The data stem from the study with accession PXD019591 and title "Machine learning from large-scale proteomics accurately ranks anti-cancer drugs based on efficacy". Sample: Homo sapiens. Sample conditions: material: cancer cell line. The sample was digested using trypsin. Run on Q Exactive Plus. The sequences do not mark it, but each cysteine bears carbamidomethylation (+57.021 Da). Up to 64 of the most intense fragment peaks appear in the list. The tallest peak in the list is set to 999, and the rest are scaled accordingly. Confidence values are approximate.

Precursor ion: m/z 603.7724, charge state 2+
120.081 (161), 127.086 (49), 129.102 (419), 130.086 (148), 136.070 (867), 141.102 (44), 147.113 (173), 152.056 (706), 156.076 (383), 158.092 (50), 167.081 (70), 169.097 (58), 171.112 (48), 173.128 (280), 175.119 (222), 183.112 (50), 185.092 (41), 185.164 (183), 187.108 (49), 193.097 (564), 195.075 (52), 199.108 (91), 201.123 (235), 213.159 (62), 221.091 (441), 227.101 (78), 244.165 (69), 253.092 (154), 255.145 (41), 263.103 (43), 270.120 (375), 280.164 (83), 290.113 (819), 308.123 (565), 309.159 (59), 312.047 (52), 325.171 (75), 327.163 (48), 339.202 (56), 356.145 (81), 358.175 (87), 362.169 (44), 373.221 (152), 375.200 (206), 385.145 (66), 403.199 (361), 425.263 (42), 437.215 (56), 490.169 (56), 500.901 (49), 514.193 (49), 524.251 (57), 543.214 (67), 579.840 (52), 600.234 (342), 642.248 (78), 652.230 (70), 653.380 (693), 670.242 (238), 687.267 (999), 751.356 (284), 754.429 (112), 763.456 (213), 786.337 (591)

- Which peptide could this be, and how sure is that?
  GYSLVSGGTDNH - 99%

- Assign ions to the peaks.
  156.076 (y(1)); 270.120 (y(2)); 385.145 (y(3)); 543.214 (y(5)); 600.234 (y(6)); 687.267 (y(7)); 786.337 (y(8)); 221.091 (b(2)); 308.123 (b(3)); 253.092 (y(2)-NH3); 670.242 (y(7)-NH3); 290.113 (b(3)-H2O); 403.199 (b(4)-H2O); 193.097 (a(2)); 169.097 (VS-H2O internal); 173.128 (SL-CO internal); 183.112 (SL-H2O internal); 185.164 (LV-CO internal); 187.108 (VS internal); 201.123 (SL internal); 213.159 (LV internal)